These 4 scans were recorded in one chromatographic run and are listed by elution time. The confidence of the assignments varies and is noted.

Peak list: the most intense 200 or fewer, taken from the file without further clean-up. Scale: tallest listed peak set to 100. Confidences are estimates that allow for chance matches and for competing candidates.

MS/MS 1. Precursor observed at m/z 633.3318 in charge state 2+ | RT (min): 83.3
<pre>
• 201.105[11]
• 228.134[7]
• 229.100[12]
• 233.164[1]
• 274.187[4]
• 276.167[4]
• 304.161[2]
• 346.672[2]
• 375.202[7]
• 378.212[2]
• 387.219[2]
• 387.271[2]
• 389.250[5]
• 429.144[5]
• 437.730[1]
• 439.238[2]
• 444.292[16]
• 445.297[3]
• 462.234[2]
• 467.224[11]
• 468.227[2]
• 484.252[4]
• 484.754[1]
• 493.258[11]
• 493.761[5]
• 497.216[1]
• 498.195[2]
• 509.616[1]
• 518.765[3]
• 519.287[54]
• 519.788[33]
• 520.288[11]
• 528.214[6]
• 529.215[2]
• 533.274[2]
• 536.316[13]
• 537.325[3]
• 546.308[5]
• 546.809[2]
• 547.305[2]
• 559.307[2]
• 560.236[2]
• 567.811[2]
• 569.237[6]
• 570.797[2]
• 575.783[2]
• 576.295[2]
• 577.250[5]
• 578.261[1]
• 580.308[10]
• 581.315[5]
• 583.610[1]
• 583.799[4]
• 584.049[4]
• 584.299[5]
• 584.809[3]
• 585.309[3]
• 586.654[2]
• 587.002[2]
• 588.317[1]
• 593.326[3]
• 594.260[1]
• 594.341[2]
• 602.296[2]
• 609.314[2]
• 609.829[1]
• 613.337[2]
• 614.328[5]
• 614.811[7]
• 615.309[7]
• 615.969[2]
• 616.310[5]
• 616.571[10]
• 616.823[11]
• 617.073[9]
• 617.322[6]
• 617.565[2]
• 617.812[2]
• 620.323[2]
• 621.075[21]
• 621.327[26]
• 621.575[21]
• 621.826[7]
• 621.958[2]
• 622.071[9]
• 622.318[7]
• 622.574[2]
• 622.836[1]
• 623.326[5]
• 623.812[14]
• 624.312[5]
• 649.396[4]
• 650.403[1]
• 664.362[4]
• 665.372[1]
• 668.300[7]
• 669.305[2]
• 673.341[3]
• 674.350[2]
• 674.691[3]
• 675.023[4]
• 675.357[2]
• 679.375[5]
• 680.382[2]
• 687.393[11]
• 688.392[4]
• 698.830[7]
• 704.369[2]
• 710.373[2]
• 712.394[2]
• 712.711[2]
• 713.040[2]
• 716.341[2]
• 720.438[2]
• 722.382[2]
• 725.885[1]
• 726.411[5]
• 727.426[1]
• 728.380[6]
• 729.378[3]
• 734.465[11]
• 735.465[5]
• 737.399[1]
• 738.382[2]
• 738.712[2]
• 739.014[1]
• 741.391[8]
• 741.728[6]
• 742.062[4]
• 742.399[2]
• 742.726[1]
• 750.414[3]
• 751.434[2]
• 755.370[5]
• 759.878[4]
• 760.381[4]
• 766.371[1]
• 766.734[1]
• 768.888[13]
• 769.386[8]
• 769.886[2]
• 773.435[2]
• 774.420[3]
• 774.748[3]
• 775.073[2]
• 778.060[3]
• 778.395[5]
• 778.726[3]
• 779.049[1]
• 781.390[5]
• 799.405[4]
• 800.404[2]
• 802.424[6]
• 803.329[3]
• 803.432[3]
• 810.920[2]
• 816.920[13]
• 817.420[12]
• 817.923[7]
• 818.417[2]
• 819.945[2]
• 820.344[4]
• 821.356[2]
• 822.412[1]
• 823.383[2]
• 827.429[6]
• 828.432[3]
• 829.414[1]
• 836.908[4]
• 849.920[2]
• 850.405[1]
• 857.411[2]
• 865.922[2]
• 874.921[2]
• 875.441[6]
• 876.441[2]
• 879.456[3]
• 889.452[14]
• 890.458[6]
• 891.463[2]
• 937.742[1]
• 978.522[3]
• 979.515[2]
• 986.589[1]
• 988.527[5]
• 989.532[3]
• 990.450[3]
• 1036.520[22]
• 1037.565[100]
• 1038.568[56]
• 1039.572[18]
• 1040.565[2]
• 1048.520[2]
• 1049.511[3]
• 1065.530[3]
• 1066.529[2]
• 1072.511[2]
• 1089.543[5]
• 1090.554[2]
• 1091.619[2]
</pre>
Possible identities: {"INFSDGWGLVR via the M+2 peak": "99%"}
Modified residues: none
Assignments:
b2+: 228.134
y2+: 274.187
b3+: 375.202
y3+: 387.271
y4+: 444.292
y4+ M+1: 445.297
b4+: 462.234
y9++: 518.765
b5-NH3+: 560.236
y10++: 575.783
precursor-NH3++: 623.812
precursor-NH3++ M+1: 624.312
y6+: 687.393
y6+ M+1: 688.392
y7+: 802.424
b7-NH3+: 803.329
y7+ M+1: 803.432
y8+: 889.452
y8+ M+1: 890.458
y8+ M+2: 891.463
y9+: 1036.520
b10-NH3+: 1072.511
b10+: 1089.543
b10+ M+1: 1090.554

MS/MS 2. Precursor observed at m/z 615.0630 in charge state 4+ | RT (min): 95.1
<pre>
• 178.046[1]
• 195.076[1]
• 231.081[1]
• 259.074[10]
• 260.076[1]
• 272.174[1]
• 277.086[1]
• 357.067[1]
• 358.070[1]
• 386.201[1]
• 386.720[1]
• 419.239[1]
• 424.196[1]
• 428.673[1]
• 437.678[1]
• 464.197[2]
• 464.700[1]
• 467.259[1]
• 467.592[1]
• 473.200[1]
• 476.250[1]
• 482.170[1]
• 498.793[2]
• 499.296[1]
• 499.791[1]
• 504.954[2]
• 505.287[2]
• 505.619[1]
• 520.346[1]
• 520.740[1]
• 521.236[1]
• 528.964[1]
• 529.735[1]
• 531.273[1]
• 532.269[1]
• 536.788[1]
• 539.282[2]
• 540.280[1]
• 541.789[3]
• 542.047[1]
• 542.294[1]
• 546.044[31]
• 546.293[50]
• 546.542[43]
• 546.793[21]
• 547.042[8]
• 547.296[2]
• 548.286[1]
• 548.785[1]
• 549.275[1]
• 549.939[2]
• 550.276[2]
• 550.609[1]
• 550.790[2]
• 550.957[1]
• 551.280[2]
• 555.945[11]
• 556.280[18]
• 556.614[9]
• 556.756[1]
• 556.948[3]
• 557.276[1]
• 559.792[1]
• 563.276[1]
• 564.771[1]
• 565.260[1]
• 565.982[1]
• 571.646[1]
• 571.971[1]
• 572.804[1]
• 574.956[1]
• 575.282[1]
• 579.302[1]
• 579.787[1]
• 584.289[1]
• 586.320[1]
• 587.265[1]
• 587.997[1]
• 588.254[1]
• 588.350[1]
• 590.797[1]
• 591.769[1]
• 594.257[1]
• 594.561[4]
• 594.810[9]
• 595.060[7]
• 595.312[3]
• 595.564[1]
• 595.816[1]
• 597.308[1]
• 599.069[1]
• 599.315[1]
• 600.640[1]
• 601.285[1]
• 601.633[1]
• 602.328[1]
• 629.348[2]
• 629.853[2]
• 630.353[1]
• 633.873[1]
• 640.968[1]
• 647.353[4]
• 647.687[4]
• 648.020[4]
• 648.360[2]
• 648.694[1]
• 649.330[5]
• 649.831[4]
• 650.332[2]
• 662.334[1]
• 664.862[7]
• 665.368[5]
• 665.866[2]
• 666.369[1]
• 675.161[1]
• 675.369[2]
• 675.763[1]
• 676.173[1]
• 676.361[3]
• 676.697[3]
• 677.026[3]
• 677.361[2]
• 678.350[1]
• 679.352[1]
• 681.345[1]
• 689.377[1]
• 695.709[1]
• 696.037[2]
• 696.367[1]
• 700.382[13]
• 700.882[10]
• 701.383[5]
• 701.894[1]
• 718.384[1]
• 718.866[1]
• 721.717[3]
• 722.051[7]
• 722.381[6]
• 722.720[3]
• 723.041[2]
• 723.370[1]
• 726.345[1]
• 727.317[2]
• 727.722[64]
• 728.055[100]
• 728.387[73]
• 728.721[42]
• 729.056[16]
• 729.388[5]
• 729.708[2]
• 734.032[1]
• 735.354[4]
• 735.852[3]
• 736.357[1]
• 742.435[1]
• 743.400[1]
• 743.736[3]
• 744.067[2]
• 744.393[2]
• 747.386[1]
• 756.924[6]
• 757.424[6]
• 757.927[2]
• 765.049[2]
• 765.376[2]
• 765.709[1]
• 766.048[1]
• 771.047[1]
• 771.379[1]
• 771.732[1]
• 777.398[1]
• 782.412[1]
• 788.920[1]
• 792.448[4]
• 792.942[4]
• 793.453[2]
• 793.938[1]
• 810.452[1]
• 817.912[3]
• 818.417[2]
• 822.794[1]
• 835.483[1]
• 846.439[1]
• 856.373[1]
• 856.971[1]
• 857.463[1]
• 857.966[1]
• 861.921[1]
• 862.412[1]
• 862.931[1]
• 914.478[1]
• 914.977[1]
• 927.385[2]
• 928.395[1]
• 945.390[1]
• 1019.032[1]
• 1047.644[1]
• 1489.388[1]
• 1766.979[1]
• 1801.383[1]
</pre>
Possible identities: {"QM[+15.9949]PGSLDQ[+0.9840]ALAALEKDHDFLLK": "85%", "Q[+0.9840]M[+15.9949]PGSLDQALAALEKDHDFLLK": "15%"}
Modified residues: oxidation on M2 and deamidation on Q8
Assignments (top candidate):
b2-NH3+: 259.074
b2-NH3+ M+1: 260.076
y6++: 386.720
y12+++: 467.259
y12+++ M+1: 467.592
y13+++: 504.954
y13+++ M+1: 505.287
y13+++ M+2: 505.619
y4+: 520.346
y20++++: 546.293
y20++++ M+1: 546.542
y20++++ M+2: 546.793
y20++++ M+3: 547.042
y15+++: 571.646
y9++: 572.804
y10++: 629.348
y10++ M+1: 629.853
y10++ M+2: 630.353
y11++: 664.862
y11++ M+1: 665.368
y11++ M+2: 665.866
y11++ M+3: 666.369
y19+++: 695.709
y19+++ M+1: 696.037
y19+++ M+2: 696.367
y12++: 700.382
y12++ M+1: 700.882
y12++ M+2: 701.383
b7-H2O+: 727.317
y20+++: 728.055
y20+++ M+1: 728.387
y20+++ M+2: 728.721
y20+++ M+3: 729.056
y13++: 756.924
y13++ M+1: 757.424
y13++ M+2: 757.927
b21+++: 771.047
b21+++ M+1: 771.379
y14++: 792.448
y14++ M+1: 792.942
y15++: 856.971
y16++: 914.478
y16++ M+1: 914.977
b9-H2O+: 927.385
b9-H2O+ M+1: 928.395
b9+: 945.390

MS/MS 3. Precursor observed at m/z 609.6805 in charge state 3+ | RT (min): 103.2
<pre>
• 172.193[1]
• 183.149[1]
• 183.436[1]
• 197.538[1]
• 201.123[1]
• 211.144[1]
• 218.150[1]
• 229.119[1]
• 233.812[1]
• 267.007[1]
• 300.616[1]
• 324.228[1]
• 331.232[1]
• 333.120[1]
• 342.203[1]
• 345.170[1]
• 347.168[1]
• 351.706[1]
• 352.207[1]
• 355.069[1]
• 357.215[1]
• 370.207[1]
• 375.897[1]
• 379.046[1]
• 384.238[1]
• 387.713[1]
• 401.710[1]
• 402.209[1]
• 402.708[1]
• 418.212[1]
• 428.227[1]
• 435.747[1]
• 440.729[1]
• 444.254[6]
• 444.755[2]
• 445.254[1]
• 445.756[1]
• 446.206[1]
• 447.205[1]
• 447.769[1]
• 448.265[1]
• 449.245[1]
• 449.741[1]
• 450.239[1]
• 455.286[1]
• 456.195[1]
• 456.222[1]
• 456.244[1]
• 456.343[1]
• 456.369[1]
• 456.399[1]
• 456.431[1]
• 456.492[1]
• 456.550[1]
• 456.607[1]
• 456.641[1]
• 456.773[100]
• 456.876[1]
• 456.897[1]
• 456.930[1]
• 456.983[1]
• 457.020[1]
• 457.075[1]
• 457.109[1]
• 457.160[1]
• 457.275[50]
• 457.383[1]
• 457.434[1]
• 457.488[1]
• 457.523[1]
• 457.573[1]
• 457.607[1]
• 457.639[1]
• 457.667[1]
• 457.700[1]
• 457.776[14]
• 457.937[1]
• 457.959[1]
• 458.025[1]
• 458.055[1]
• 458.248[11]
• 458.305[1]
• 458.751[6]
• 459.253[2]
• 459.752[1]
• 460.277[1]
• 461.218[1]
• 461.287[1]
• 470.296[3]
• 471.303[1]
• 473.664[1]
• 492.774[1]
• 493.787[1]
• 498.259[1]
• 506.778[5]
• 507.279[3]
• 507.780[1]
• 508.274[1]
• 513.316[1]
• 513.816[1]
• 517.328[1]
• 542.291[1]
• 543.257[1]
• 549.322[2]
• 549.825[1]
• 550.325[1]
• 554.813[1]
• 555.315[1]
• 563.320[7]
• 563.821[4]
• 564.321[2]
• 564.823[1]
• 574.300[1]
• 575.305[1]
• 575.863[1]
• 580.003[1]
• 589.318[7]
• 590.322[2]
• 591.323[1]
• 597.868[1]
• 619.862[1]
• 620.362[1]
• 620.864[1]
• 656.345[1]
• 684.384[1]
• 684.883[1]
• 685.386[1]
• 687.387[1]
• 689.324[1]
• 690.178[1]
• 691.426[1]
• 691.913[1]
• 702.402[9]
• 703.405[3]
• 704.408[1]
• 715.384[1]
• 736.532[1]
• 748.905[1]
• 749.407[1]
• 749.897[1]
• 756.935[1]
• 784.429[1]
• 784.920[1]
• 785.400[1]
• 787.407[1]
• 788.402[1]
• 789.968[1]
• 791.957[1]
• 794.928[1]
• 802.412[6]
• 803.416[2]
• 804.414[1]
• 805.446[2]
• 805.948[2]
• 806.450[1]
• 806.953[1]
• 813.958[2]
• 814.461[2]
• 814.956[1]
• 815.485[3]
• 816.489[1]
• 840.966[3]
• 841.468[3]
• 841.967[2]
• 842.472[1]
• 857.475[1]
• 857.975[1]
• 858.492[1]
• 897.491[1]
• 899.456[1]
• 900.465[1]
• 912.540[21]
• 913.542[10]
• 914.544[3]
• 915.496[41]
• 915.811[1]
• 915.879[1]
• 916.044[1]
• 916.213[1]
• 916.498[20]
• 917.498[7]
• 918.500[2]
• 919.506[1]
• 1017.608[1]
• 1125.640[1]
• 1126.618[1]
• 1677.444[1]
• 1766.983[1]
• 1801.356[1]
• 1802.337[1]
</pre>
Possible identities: {"ISNMKDLLPILEQ[+0.9840]IAK": "95%"}
Modified residues: deamidation on Q13
Assignments:
internal LP-CO: 183.149
b2+: 201.123
internal LP: 211.144
y2+: 218.150
internal DL: 229.119
internal LLP: 324.228
y3+: 331.232
internal SNM: 333.120
internal DLL: 342.203
b6++: 345.170
y6++: 351.706
y6++ M+1: 352.207
internal KDL: 357.215
b7++: 401.710
b7++ M+1: 402.209
b7++ M+2: 402.708
a4+: 418.212
b4+: 446.206
b4+ M+1: 447.205
y8-H2O++: 447.769
y8-NH3++: 448.265
b8-H2O++: 449.245
b8-NH3++: 449.741
b8-NH3++ M+1: 450.239
y8++: 456.773
b8++: 458.248
b8++ M+1: 458.751
b8++ M+2: 459.253
b8++ M+3: 459.752
y4+: 460.277
internal SNMK: 461.218
internal KDLL: 470.296
internal KDLL M+1: 471.303
b9-NH3++: 498.259
b9++: 506.778
b9++ M+1: 507.279
b9++ M+2: 507.780
y9++: 513.316
y9++ M+1: 513.816
b10++: 563.320
b10++ M+1: 563.821
b10++ M+2: 564.321
b10++ M+3: 564.823
b5+: 574.300
b5+ M+1: 575.305
y5+: 589.318
y5+ M+1: 590.322
y5+ M+2: 591.323
b11++: 619.862
b11++ M+1: 620.362
b11++ M+2: 620.864
b12++: 684.384
b12++ M+1: 684.883
b12++ M+2: 685.386
b6+: 689.324
y6+: 702.402
y6+ M+1: 703.405
y6+ M+2: 704.408
b13++: 748.905
b13++ M+1: 749.407
y13++: 756.935
b7+: 802.412
b7+ M+1: 803.416
b7+ M+2: 804.414
b14++: 805.446
b14++ M+1: 805.948
b14++ M+2: 806.450
b14++ M+3: 806.953
y14++: 813.958
y14++ M+1: 814.461
y14++ M+2: 814.956
y7+: 815.485
y7+ M+1: 816.489
b15++: 840.966
b15++ M+1: 841.468
b15++ M+2: 841.967
b15++ M+3: 842.472
y15++: 857.475
y15++ M+1: 857.975
b8-H2O+: 897.491
y8+: 912.540
y8+ M+1: 913.542
y8+ M+2: 914.544
b8+: 915.496
b10+: 1125.640

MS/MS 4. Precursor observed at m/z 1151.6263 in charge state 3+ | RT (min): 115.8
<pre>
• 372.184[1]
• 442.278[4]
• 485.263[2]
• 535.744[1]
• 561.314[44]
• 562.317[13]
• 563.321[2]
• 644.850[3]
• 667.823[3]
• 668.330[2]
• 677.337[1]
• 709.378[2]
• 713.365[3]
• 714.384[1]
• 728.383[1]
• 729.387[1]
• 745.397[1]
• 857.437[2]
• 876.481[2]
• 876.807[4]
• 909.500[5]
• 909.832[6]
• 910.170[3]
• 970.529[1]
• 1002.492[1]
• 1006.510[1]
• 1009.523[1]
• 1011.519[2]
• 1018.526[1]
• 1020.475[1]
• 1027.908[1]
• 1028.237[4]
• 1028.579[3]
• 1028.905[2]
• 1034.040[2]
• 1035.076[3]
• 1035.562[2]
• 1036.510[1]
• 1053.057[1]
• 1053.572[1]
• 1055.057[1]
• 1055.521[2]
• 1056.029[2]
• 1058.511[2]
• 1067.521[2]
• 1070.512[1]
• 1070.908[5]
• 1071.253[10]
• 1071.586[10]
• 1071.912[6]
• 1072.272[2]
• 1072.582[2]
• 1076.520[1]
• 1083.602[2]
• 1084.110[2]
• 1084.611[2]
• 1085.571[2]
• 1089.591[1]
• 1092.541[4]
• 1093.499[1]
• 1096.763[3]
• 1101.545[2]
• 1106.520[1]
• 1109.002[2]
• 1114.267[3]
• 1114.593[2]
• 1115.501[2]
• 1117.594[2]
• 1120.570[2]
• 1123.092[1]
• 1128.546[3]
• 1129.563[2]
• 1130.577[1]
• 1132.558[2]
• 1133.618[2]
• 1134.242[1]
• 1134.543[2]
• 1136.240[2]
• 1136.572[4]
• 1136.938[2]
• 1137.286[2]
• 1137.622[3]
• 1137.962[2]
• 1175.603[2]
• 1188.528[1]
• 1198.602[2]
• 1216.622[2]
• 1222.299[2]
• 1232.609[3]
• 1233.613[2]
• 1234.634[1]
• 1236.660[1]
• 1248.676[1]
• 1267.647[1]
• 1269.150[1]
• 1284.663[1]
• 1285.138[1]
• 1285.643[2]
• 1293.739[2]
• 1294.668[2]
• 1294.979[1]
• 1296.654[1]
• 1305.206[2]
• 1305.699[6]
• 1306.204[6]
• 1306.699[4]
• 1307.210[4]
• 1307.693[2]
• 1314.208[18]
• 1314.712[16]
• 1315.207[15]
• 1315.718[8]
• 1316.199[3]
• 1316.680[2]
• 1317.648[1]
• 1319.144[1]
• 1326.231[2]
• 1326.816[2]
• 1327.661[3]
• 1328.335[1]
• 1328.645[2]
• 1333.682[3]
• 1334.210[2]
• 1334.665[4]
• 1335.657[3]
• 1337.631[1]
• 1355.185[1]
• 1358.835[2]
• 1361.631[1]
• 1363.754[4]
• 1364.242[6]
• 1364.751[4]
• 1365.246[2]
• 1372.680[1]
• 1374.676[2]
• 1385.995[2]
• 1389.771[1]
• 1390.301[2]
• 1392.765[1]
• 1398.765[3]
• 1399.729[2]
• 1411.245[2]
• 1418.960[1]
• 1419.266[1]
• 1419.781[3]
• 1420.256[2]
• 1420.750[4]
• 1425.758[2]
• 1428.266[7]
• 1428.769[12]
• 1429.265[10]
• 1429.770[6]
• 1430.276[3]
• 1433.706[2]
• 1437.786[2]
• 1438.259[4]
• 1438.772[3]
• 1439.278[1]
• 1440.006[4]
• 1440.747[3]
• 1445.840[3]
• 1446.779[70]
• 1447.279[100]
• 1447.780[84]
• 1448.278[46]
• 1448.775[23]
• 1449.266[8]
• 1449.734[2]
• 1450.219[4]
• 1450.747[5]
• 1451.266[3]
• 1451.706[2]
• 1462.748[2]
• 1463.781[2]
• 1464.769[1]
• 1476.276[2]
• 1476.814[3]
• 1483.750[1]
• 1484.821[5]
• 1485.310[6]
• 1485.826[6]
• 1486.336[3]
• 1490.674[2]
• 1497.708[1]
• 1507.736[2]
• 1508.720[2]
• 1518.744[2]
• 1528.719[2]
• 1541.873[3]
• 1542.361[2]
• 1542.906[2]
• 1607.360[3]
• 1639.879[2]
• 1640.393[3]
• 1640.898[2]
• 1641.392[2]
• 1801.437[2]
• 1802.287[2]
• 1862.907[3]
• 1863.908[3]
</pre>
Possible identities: {"IEELIEVPVTILSTGVGREETLIRQ[+0.9840]DPFAAR": "75%", "something else": "25%"}
Assignments:
b3+: 372.184
b4+: 485.263
y5+: 561.314
y5+ M+1: 562.317
y5+ M+2: 563.321
y11++: 644.850
y12++: 709.378
y28+++: 1027.908
y28+++ M+1: 1028.237
y28+++ M+2: 1028.579
y28+++ M+3: 1028.905
b21++: 1133.618
y24-H2O++: 1305.206
y24-NH3++: 1305.699
y24-NH3++ M+1: 1306.204
y24-NH3++ M+2: 1306.699
y24-NH3++ M+3: 1307.210
y24++: 1314.208
y24++ M+1: 1314.712
y24++ M+2: 1315.207
y24++ M+3: 1315.718
y25++: 1363.754
y12-H2O+: 1399.729
y26-H2O++: 1419.266
y26-NH3++: 1419.781
y26++: 1428.266
y26++ M+1: 1428.769
y26++ M+2: 1429.265
y26++ M+3: 1429.770
b26-H2O++: 1437.786
b26-NH3++: 1438.259
b26-NH3++ M+1: 1438.772
b26-NH3++ M+2: 1439.278
b26++: 1446.779
b26++ M+1: 1447.279
b26++ M+2: 1447.780
b26++ M+3: 1448.278
y27-NH3++: 1476.276
y27++: 1484.821
y27++ M+1: 1485.310
b30++: 1639.879
b30++ M+1: 1640.393
b30++ M+2: 1640.898
b30++ M+3: 1641.392

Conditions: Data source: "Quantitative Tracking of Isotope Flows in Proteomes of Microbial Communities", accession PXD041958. The study develops a proteomic stable isotope probing method that identifies and quantifies 15N incorporation into thousands of proteins from microbial community samples. It was validated with acid mine drainage biofilm standards of known 15N enrichment and then used to follow 15N flow from established into regrowing biofilms over time. These runs are repeat injections of one dynamic SIP sample at the first time point. Sample conditions: organism: acid mine drainage microbial community; material: biofilm; time: time point 0; setting: laboratory bioreactor, 40 °C, aerobic. Digestion was done with trypsin. The instrument in this experiment was LTQ Orbitrap Velos; ions were fragmented by CID.